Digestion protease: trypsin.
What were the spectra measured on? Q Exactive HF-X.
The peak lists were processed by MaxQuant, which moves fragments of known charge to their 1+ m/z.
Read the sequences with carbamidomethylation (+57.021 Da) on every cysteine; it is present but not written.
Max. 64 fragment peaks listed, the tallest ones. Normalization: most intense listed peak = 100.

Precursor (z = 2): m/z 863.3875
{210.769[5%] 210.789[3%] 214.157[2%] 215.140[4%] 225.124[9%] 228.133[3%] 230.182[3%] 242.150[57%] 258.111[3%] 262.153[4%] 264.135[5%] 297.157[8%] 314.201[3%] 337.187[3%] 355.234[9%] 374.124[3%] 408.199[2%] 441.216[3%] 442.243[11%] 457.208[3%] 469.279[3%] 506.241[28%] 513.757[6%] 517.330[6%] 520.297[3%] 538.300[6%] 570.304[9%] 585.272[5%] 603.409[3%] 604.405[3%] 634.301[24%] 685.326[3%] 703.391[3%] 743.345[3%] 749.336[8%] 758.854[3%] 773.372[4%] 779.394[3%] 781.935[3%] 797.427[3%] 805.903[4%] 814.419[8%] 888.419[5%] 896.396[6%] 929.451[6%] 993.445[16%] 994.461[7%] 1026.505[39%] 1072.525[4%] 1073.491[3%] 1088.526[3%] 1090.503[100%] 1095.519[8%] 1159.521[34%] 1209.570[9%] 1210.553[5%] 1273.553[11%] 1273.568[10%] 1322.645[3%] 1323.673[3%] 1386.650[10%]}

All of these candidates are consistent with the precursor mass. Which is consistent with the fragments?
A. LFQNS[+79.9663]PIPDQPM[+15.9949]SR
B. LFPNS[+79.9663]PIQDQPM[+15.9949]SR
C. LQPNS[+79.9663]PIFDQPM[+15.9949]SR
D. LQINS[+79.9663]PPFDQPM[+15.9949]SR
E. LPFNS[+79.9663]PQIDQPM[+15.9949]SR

D fits best.

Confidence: 99%
Fragment matches: y9 = 1090.50, b2 = 242.15, y9-CH4SO = 1026.51, y10-H3PO4 = 1159.52, y4 = 506.24, y5 = 634.30, y8 = 993.45, y4-CH4SO = 442.24, y11-H3PO4 = 1273.57, y12-H3PO4 = 1386.65, b3 = 355.23, b2-NH3 = 225.12, y5-CH4SO = 570.30, y7 = 896.40, b5-H3PO4 = 538.30, y8-CH4SO = 929.45, int(PPFDQ) = 585.27, y2 = 262.15, int(PPFD) = 457.21, b4 = 469.28, int(IN) = 228.13, y6-CH4SO = 685.33, a2 = 214.16